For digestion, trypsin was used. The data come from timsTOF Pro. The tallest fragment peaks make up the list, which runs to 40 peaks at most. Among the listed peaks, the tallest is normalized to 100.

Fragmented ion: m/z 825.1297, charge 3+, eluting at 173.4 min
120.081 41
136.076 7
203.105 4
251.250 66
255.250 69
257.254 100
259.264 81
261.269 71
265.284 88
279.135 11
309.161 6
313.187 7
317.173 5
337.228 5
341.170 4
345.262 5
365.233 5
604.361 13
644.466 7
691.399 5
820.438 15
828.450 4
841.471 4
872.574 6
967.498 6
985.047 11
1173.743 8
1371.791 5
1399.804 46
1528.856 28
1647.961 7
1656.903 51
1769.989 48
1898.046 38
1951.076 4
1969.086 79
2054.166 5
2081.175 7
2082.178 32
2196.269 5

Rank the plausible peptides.
[TMTpro]-DIASEFK[TMTpro]EQLQALIPY (near certain)

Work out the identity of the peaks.
120.081 -> F immonium | 136.076 -> Y immonium | 279.135 -> y2 | 313.187 -> int(LQA) | 604.361 -> b3 | 691.399 -> b4 | 820.438 -> b5 | 967.498 -> b6 | 985.047 -> b12²⁺ | 1399.804 -> b7 | 1528.856 -> b8 | 1656.903 -> b9 | 1769.989 -> b10 | 1898.046 -> b11 | 1951.076 -> b12-H2O | 1969.086 -> b12 | 2054.166 -> y15 | 2082.178 -> b13

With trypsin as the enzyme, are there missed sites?
Missed sites: 1, after K7.

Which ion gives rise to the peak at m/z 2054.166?
The ion y15 gives the peak at m/z 2054.166; it corresponds to the last 15 residues (IASEFKEQLQALIPY), charge 1+.

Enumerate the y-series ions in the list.
y2 and y15.